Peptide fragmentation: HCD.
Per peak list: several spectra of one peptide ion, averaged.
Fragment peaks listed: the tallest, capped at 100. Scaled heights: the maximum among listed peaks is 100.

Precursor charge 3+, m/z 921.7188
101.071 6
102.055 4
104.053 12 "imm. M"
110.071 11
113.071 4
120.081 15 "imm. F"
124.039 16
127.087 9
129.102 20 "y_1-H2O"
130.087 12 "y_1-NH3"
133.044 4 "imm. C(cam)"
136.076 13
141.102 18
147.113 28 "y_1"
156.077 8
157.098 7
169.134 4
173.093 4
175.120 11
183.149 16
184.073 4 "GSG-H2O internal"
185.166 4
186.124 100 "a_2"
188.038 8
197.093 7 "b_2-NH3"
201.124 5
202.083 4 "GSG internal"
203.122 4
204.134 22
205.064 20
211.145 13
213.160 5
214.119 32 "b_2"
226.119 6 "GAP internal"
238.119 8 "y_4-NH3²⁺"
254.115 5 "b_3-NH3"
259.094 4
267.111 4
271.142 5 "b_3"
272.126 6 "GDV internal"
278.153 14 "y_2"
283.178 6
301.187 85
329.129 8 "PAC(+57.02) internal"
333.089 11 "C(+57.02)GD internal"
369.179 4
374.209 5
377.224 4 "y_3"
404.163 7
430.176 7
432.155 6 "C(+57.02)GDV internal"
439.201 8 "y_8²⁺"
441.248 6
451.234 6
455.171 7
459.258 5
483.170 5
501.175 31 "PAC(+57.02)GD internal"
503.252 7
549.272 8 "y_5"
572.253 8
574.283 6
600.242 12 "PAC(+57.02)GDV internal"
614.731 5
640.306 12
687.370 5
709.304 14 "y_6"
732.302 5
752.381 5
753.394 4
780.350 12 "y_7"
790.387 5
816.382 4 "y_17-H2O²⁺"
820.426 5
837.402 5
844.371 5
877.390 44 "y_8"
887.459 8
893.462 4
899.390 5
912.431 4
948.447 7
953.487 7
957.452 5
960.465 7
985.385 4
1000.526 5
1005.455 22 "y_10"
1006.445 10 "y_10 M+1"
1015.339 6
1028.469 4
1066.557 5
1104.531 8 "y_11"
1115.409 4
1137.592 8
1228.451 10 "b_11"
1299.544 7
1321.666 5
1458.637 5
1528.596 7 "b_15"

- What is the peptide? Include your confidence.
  {"NVGSFDNNDENVGSGMVGAPAC(+57.02)GDVMK with a sodium ion in place of a proton (+21.982 Da); the site is not settled": "99%"}

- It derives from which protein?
  Iron-sulfur cluster assembly scaffold protein IscU (iscU, P0ACD4), residues 16 to 42.

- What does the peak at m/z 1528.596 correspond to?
  m/z 1528.596: b_15, the first 15 residues (NVGSFDNNDENVGSG), charge 1+.